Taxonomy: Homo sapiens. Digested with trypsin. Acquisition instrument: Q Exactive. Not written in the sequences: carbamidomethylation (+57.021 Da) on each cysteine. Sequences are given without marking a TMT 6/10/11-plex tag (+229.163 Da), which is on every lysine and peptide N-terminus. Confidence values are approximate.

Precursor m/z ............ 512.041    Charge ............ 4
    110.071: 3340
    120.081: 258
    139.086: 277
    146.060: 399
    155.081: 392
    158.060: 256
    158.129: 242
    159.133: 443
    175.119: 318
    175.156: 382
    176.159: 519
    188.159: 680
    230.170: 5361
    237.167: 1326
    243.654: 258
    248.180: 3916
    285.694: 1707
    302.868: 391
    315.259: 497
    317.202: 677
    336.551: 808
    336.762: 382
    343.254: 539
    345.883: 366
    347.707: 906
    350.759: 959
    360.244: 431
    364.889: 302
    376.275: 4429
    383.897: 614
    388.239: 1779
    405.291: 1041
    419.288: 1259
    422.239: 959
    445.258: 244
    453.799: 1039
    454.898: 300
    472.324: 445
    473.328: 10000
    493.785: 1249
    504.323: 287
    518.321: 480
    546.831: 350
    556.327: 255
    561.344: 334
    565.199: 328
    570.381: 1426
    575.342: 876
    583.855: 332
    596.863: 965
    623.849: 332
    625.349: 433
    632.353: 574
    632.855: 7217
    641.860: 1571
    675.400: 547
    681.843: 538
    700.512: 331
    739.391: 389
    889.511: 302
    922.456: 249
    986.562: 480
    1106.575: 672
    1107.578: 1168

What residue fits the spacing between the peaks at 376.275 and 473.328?
A difference of 97.053 is observed; it matches proline (P), residue mass 97.053.

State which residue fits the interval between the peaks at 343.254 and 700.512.
Difference 357.258, in line with lysine (K) with a TMT 6/10/11-plex tag (residue mass 357.258).

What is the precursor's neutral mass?
With 1.00728 as the proton mass, (m/z − 1.00728) × 4 = 2044.135 Da.

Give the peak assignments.
376.275 (y1) | 473.328 (y2) | 237.167 (y2²⁺) | 570.381 (y3) | 285.694 (y3²⁺) | 343.254 (b1) | 700.512 (b2) | 350.759 (b2²⁺) | 419.288 (b3²⁺) | 681.843 (b8²⁺) | 454.898 (b8³⁺) | 986.562 (b4-H2O) | 453.799 (b4-H3PO4²⁺) | 493.785 (b4-H2O²⁺) | 518.321 (b5-H3PO4²⁺) | 546.831 (b6-H3PO4²⁺) | 575.342 (b7-H3PO4²⁺) | 632.855 (b8-H3PO4²⁺) | 315.259 (a1) | 110.071 (immonium H) | 230.170 (whole tag)

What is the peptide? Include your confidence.
1. IKHS[Phospho]EGGDIPPK 99%

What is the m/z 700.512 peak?
Peak at m/z 700.512, assigned b2: the first 2 residues (IK), charge 1+.

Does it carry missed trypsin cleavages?
1 found, after K2.